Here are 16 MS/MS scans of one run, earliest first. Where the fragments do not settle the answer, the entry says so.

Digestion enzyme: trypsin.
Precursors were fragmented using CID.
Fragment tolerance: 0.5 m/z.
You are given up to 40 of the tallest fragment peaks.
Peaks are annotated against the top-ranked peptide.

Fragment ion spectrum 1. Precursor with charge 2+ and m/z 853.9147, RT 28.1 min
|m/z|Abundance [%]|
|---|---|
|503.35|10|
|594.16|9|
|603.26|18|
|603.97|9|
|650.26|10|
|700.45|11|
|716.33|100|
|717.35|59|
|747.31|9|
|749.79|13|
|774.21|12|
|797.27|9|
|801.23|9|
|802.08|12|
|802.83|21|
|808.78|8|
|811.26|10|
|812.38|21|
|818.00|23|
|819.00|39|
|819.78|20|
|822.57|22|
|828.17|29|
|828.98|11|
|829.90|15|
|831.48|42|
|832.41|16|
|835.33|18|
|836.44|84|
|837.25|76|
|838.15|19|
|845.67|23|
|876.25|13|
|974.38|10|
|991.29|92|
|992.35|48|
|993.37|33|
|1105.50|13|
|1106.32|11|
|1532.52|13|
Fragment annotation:
503.35 → y4
716.33 → y6
831.48 → y7
747.31 → b6
876.25 → b7
991.29 → b8
1105.50 → b9
1532.52 → b13
974.38 → b8-NH3
717.35 → y6 iso1
832.41 → y7 iso1
992.35 → b8 iso1
1106.32 → b9 iso1
Best match: [+57.0215]-RFNSANEDNVTQVR
Match probability: 0.25
Other contenders: none

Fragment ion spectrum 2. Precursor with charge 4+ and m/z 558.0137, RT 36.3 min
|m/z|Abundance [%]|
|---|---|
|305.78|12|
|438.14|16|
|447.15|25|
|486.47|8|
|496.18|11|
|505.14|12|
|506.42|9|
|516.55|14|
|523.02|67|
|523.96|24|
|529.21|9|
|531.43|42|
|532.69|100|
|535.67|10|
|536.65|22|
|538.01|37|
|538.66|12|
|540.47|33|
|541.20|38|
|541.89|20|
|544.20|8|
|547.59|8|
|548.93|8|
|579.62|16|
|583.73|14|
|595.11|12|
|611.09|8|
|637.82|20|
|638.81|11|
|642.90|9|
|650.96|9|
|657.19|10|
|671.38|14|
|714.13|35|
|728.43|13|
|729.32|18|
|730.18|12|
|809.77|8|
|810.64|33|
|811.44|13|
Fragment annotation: no ion series assigned
Best match: no reliable match

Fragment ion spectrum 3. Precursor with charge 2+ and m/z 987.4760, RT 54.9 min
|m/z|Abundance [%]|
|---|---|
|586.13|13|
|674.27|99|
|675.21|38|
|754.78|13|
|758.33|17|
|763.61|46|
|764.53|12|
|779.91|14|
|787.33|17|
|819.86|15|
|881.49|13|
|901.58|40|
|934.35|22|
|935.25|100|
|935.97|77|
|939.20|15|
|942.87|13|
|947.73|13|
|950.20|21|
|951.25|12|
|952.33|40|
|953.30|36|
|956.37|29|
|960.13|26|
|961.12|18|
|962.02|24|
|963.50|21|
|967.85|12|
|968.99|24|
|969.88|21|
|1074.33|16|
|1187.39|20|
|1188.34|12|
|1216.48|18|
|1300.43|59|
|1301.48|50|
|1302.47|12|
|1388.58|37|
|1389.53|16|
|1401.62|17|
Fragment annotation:
674.27 → y6
787.33 → y7
1216.48 → y11
1388.58 → y13
763.61 → y14++
819.86 → y15++
901.58 → y16++
586.13 → b4
758.33 → b6
1074.33 → b9
1187.39 → b10
1300.43 → b11
675.21 → y6 iso1
1188.34 → b10 iso1
1301.48 → b11 iso1
1389.53 → y13 iso1
Best match: [+57.0215]-DYLHGDNSDIIPTDTIK
Match probability: 0.70
Other contenders: D[+57.0215]YLHGDNSDIIPTDTIK (0.15)
The site of the modification is ambiguous.

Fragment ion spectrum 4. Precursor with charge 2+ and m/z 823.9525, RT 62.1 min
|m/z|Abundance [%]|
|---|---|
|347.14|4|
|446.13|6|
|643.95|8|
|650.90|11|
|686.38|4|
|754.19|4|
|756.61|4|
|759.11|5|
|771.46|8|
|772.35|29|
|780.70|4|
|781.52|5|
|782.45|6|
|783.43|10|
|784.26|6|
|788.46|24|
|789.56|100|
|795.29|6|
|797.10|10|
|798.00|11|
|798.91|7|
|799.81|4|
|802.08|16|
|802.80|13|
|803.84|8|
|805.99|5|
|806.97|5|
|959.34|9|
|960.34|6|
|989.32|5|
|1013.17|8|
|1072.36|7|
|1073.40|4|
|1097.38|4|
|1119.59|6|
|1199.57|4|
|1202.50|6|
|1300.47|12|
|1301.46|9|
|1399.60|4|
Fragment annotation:
347.14 → y3
643.95 → y11++
759.11 → b6
959.34 → b8
1072.36 → b9
1300.47 → b11
650.90 → b11++
1399.60 → b12
960.34 → b8 iso1
1073.40 → b9 iso1
1301.46 → b11 iso1
Best match: [+57.0215]-TSDRLETVILDVTK
Match probability: 0.30
Other contenders: none

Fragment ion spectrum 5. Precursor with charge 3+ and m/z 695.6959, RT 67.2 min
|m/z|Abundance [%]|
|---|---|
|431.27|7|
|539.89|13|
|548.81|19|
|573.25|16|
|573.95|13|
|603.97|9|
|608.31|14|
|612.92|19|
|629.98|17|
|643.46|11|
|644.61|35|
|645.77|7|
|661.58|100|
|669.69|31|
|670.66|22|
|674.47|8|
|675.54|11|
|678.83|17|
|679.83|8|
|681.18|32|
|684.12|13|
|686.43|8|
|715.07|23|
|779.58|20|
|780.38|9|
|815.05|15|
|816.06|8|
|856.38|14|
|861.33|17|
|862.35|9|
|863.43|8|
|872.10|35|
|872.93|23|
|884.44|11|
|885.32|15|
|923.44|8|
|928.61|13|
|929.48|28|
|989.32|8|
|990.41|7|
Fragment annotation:
861.33 → y8
431.27 → y8++
989.32 → y9
573.25 → y10++
629.98 → y11++
686.43 → y12++
715.07 → y13++
779.58 → y14++
815.05 → y15++
872.10 → y16++
928.61 → y17++
548.81 → b10++
612.92 → b11++
661.58 → b12++
539.89 → b10-H2O++
603.97 → b11-H2O++
862.35 → y8 iso1
Best match: [+57.0215]-DGLNAEGLLRQPDAGNIFK
Match probability: 0.55
Other contenders: D[+57.0215]GLNAEGLLRQPDAGNIFK (0.10)
The site of the modification is ambiguous.

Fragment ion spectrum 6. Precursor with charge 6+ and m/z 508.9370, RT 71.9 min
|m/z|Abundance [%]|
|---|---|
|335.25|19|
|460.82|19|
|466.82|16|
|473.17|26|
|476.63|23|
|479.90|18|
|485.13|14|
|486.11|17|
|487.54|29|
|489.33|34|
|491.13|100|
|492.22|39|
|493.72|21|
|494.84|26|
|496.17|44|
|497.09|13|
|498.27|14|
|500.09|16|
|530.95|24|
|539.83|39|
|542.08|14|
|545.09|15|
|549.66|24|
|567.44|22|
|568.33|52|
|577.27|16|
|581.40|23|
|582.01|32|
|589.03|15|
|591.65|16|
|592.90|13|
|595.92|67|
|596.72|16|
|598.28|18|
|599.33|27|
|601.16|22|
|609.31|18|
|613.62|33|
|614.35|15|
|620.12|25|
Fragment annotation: no ion series assigned
Best match: no confident match

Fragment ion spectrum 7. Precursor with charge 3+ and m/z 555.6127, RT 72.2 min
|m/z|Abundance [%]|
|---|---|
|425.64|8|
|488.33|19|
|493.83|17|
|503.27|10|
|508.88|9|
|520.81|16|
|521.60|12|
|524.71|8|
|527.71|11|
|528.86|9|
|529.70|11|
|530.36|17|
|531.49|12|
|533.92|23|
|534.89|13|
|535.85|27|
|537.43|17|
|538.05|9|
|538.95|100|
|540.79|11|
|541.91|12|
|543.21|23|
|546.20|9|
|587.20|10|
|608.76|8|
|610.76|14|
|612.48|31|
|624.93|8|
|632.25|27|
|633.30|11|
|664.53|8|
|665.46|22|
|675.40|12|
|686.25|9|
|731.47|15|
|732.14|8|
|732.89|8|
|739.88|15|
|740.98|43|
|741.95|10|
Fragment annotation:
503.27 → y4
632.25 → y5
425.64 → y7++
740.98 → y13++
587.20 → b6
686.25 → b7
633.30 → y5 iso1
Best match: IAPSFAVESMED[+57.0215]ALK
Match probability: 0.30
Other contenders: none

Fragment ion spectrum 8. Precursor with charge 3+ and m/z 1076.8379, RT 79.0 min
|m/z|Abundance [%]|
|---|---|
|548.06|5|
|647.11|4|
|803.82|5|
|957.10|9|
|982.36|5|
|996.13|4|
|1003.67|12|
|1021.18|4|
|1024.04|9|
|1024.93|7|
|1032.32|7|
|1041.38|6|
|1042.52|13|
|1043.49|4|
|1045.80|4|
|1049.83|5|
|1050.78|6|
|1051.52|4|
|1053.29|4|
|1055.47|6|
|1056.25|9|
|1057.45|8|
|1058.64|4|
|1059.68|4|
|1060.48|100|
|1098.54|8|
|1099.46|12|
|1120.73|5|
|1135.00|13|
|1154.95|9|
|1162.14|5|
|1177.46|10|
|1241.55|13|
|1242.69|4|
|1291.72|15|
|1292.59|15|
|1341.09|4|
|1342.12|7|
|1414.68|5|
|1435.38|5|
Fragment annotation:
803.82 → y14++
1055.47 → y18++
1241.55 → y22++
1291.72 → y23++
1341.09 → y24++
1414.68 → y25++
548.06 → b4
1032.32 → b9
1099.46 → b19++ or y19++
Best match: [+57.0215]-VDEFVTGNLSFDQINQAFDLM[+15.9949]HSGDSIR
Match probability: 0.35
Other contenders: none

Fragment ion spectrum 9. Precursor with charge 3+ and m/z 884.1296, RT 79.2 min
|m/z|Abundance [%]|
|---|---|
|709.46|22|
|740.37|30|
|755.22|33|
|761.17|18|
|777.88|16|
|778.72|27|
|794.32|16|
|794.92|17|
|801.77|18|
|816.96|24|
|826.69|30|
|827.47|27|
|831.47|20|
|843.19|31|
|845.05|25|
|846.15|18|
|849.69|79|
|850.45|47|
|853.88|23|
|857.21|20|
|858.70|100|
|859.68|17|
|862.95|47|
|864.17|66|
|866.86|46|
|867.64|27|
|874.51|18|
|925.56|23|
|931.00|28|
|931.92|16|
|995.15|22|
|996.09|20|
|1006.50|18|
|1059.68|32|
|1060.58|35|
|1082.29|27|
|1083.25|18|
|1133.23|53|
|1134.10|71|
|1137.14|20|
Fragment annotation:
709.46 → y12++
794.32 → y14++
874.51 → y15++
931.00 → y16++
995.15 → y17++
1059.68 → y18++
1133.23 → y19++
831.47 → b15++
Best match: TANVFEQIC[+57.0215]GLQQGDH[+57.0215]LALILPR
Match probability: 0.25
Other contenders: TANVFEQIC[+57.0215]GLQQGD[+57.0215]HLALILPR (0.10)
The site of the modification is ambiguous.

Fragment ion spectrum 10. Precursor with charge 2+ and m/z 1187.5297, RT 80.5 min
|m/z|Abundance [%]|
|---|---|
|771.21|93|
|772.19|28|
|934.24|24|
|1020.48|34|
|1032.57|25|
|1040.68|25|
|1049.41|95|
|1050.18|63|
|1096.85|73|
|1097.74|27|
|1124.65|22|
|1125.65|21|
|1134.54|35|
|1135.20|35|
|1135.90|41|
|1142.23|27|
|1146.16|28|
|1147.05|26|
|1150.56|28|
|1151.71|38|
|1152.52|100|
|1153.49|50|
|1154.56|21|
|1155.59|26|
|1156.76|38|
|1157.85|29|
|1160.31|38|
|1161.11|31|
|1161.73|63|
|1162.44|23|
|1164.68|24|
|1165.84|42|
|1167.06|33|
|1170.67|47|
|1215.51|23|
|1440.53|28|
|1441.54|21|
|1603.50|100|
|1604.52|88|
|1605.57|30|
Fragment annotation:
771.21 → y6
934.24 → y7
1160.31 → y9
1049.41 → y17++
1020.48 → b9
1440.53 → b12
1603.50 → b13
1032.57 → b17++
1096.85 → b18++ or y18-H2O++
772.19 → y6 iso1
1441.54 → b12 iso1
1604.52 → b13 iso1
Best match: YLPAEFLADH[+57.0215]PEYPFSEEY
Match probability: 0.30
Other contenders: none

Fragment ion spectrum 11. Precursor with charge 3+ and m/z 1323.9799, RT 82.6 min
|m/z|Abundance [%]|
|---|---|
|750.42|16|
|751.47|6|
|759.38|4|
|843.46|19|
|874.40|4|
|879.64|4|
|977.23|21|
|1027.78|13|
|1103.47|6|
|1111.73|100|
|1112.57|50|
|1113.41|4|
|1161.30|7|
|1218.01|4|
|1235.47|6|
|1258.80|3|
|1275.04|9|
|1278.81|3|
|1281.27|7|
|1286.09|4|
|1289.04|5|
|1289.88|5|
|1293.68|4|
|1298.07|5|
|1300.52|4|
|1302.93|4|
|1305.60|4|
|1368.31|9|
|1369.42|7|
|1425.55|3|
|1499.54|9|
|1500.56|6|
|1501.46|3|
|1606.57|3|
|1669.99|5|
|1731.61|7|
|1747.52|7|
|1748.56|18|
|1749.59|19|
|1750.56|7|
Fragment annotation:
759.38 → y7
1499.54 → y14
750.42 → y14++
843.46 → y15++
977.23 → y18++
1027.78 → y19++
1111.73 → y21++
1218.01 → y23++
1275.04 → y24++
1368.31 → y26++
1235.47 → b11
1748.56 → b16
1731.61 → b16-NH3
1500.56 → y14 iso1
1749.59 → b16 iso1
Best match: LFATEATSDWLN[+0.9840]ANNVPATPVAWPSQEGQNPSLSSIR
Match probability: 0.60
Other contenders: LFATEATSDWLNAN[+0.9840]NVPATPVAWPSQEGQNPSLSSIR (0.20); LFATEATSDWLNANN[+0.9840]VPATPVAWPSQEGQNPSLSSIR (0.05)
The site of the modification is ambiguous.

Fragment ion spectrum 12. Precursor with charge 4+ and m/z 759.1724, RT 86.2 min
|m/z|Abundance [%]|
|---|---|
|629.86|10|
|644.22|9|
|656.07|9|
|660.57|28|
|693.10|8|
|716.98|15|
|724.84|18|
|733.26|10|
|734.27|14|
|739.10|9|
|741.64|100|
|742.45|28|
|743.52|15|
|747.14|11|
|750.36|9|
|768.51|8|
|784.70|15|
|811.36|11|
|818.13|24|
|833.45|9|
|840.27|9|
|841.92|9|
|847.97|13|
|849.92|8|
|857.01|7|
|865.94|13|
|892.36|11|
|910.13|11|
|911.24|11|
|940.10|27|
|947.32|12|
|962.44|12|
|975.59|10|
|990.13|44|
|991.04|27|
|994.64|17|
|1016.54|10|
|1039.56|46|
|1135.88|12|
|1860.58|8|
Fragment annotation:
733.26 → y14++
857.01 → y16++
892.36 → y17++
990.13 → y19++
660.57 → y19+++
947.32 → y27+++
693.10 → b6
840.27 → b7
784.70 → b14++
841.92 → b15++
1039.56 → b19-H2O++
Best match: [+57.0215]-HVNVEGFSQPVAVFLGIPFAKPPLGSLR
Match probability: 0.30
Other contenders: H[+57.0215]VNVEGFSQPVAVFLGIPFAKPPLGSLR (0.05)
The site of the modification is ambiguous.

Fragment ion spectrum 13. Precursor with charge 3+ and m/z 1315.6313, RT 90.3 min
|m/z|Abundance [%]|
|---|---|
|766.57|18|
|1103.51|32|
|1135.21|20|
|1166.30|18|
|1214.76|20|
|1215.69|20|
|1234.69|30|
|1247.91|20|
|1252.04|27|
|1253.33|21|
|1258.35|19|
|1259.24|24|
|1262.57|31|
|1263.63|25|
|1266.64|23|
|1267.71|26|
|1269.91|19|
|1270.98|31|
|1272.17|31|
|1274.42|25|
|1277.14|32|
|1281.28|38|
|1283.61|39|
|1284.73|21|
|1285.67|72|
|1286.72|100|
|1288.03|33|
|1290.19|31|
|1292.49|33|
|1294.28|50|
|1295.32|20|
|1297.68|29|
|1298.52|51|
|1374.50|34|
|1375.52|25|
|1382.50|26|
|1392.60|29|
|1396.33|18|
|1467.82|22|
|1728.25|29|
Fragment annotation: no ion series assigned
Best match: no peptide assigned

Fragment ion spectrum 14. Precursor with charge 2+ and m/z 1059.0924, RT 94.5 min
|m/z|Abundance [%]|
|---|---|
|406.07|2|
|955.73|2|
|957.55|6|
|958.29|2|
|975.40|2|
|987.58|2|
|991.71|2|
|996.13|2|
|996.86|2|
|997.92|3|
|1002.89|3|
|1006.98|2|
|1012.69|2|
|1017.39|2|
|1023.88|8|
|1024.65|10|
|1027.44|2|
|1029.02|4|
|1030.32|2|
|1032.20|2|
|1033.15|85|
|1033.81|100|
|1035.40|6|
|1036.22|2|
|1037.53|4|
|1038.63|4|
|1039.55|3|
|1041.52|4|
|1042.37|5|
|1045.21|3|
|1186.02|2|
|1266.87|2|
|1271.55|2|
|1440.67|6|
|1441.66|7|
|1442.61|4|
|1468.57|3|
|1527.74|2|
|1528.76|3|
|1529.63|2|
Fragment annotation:
1440.67 → y14
1527.74 → y15
406.07 → b3
Best match: [+57.0215]-ANYLASPPLVIAYAIAGTVR
Match probability: 0.30
Other contenders: none

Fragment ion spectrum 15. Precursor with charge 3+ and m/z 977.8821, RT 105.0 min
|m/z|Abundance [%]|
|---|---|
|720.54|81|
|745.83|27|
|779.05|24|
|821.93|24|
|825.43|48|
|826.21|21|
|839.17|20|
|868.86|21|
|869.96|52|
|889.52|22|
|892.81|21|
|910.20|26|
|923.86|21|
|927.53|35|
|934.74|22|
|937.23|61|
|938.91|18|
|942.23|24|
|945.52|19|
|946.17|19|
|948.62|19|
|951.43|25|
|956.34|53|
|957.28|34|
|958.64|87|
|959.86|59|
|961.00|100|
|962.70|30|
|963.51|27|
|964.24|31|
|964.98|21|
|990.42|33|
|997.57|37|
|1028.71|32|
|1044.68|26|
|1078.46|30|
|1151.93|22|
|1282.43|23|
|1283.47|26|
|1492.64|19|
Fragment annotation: no ion series assigned
Best match: no reliable match

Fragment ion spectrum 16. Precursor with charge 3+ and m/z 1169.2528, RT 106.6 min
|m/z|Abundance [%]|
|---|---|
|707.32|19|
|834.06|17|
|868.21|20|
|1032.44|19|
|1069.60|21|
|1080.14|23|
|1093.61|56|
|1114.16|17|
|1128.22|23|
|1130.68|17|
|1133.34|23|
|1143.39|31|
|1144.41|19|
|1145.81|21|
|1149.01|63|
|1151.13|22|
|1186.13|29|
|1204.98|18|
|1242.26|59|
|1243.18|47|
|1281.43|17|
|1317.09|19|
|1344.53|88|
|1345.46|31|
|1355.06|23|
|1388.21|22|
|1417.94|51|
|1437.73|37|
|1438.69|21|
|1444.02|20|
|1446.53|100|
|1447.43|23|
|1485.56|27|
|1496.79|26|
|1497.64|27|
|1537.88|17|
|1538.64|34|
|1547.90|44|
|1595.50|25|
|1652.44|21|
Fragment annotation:
868.21 → y8
1281.43 → y12
1437.73 → y14
1080.14 → y21++
1242.26 → y25++
1344.53 → y27++
1417.94 → y28++
1446.53 → y29++
1496.79 → y30++
1069.60 → y32+++
1093.61 → y33+++
1388.21 → b28++
1537.88 → b31++
1595.50 → b32++
1438.69 → y14 iso1
Best match: LDALTTGFGFPVGAATLADEVGVDVAQHVAEDLGK plus a sodium ion in place of a proton (+21.982 Da), site not determined
Match probability: 0.40
Other contenders: none